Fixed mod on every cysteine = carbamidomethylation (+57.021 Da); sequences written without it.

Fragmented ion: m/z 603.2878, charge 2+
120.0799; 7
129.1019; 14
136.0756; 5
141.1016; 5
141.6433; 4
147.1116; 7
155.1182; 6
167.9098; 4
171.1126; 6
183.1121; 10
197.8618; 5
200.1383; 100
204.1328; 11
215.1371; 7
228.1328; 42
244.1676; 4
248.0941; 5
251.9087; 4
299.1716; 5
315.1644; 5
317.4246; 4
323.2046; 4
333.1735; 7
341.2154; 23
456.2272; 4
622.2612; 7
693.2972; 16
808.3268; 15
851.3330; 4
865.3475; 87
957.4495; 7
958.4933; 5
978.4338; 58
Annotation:
y1 +K: 147.1116
y2 +G: 204.1328
y3 +E: 333.1735
y6 +SSD: 622.2612
y7 +A: 693.2972
y8 +D: 808.3268
y9 +G: 865.3475
y10 +L: 978.4338
b2 +NL: 228.1328
b3 +L: 341.2154
y1-H2O: 129.1019
y3-H2O: 315.1644
b3-H2O: 323.2046
a2: 200.1383
internal-LG: 171.1126
Best candidate: NLLGDASSDEGK
Chance of being right: 99%
Chemical formula: C48H80N14O22
Monoisotopic mass: 1204.5572 Da
Precursor mass error: +3.2 ppm
Bonds covered: 8 of 11
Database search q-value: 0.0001
Protein match: Zygote defective protein 9 (zyg-9, G5EEM5)
Residues: 216-227

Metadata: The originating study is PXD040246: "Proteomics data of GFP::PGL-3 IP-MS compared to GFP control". Species: Caenorhabditis elegans. Sample conditions: material: embryos; treatment: heat stress (26 °C); extract: GFP-Trap immunoprecipitation. Enzyme: trypsin. Measured on Orbitrap Exploris 480 (HCD).